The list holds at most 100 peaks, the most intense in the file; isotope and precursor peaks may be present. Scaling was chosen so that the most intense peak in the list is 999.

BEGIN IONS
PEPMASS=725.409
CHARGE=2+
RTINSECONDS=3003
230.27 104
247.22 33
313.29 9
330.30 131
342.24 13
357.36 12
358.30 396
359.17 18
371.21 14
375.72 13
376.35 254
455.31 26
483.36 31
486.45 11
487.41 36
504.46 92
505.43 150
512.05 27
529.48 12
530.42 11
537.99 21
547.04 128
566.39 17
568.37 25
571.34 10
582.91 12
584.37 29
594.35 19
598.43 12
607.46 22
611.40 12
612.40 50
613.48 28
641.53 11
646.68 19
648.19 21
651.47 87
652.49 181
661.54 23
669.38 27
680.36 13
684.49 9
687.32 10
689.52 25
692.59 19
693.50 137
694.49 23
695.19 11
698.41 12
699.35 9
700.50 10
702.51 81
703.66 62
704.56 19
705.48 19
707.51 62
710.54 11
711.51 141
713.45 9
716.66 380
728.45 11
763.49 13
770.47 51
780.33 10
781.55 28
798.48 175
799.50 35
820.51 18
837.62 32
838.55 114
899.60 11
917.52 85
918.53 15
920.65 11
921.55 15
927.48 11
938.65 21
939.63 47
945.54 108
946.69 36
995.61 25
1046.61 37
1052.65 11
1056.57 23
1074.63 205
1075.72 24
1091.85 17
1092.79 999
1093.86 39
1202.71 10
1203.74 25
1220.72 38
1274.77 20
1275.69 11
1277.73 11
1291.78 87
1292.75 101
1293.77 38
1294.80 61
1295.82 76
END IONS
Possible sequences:
* [TMT6plex]-QPGTDAFQK[TMT6plex] [confident]
Formula: C59[13C]8H106N14[15N]2O19; Share of listed intensity explained: 53%; Backbone bonds with an ion: 7 of 8; From protein: MYND-type zinc finger-containing chromatin reader ZMYND8 (ZMYND8, Q9ULU4); Taxon: Homo sapiens
Labelled peaks:
376.35 → y1
504.46 → y2
651.47 → y3
837.62 → y5
938.65 → y6
995.61 → y7
1092.79 → y8
547.04 → y8++
358.30 → b1
455.31 → b2
799.50 → b6
1074.63 → b8
487.41 → y2-NH3
711.51 → b5-NH3
781.55 → b6-H2O
1056.57 → b8-H2O
330.30 → a1
1046.61 → a8
716.66 → precursor-H2O++
359.17 → b1 isotope
1093.86 → y8 isotope

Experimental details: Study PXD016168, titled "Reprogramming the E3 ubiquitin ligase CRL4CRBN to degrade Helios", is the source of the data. The biological source of the sample is Homo sapiens. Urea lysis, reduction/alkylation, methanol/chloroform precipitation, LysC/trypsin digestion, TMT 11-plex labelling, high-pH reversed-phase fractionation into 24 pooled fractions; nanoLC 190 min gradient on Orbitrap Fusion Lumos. Conditions of this sample: run type: fraction series; strain: Jurkat; material: cells; health: T-cell acute lymphoblastic leukemia cell line; time: 4 hours; tmt channels: vehicle (DMSO) x3, ALV1 1 µM, ALV2 1 µM; fraction: 20. Enzymatic digestion was performed using trypsin. MS2 spectra: CID, acquired on Orbitrap Fusion Lumos. The fragment scans are low resolution (about ±0.5 m/z).